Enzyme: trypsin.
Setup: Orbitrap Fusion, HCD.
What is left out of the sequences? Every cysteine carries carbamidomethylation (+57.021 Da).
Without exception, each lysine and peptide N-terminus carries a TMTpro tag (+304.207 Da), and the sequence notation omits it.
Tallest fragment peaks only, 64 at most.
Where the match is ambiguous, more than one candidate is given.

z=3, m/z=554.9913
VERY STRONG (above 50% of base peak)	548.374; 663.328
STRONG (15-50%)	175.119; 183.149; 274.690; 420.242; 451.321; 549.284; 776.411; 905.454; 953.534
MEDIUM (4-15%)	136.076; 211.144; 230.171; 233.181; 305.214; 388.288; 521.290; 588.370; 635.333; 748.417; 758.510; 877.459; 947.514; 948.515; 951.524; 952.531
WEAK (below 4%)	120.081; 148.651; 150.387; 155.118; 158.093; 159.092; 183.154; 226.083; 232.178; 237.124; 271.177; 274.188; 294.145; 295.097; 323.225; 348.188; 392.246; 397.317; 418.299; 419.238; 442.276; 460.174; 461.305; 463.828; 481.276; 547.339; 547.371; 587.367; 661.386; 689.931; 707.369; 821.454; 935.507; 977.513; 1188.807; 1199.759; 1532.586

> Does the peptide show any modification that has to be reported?
None to report.

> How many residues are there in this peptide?
The peptide has 9 residues.

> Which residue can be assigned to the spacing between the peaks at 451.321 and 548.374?
The residue matching the gap of 97.053 is proline (P), residue mass 97.053.

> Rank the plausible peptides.
  DENLEPLPK (prob. 99%)

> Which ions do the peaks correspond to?
183.149 internal-PL-CO; 211.144 internal-PL; 274.690 y2^2; 305.214 cleaved tag; 392.246 a1; 420.242 b1; 451.321 y1; 521.290 a2; 548.374 y2; 549.284 b2; 635.333 a3; 663.328 b3; 748.417 a4; 758.510 y4; 776.411 b4; 877.459 a5; 905.454 b5

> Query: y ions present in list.
y1, y2 and y4.